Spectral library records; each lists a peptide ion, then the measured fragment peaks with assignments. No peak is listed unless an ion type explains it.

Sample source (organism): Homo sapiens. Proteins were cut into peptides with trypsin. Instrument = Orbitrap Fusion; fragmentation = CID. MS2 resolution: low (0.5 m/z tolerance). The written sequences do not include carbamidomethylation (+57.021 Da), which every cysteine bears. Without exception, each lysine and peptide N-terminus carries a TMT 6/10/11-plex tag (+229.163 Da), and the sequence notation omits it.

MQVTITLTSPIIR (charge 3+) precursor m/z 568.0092
452.3/53 = b6++
498.4/120 = y4
508.9/128 = b7++
550.4/158 = b8-H2O++
559.3/506 = b8++
562.0/999 = precursor-H2O+++
585.4/168 = y5
593.9/405 = b9-H2O++
607.2/103 = y11++
671.5/186 = y12++ or b4-H2O
686.4/370 = y6
687.5/101 = y6 isotope
689.5/63 = b4
764.6/68 = b12++
799.5/69 = y7
802.6/74 = b5
900.6/56 = y8
Posterior probability: 0.99

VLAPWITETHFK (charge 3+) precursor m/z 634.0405
330.7/364 = y3++
376.3/466 = y1
381.3/245 = y4++
455.2/115 = b6++
496.5/395 = y6++
505.9/172 = b7++
513.4/422 = b3
523.3/999 = y2
524.3/157 = y2 isotope
612.0/97 = b9-H2O++
621.1/174 = b9++
628.1/709 = precursor-H2O+++
660.4/447 = y3
680.5/253 = b10-H2O++
689.6/344 = b10++
694.4/97 = y9++
761.5/297 = y4
762.9/294 = b11++
786.4/121 = y11++
796.5/396 = b5
797.5/125 = b5 isotope
890.6/101 = y5
909.6/253 = b6
991.6/149 = y6
1139.7/188 = b8
1240.9/177 = b9
Posterior probability: 0.99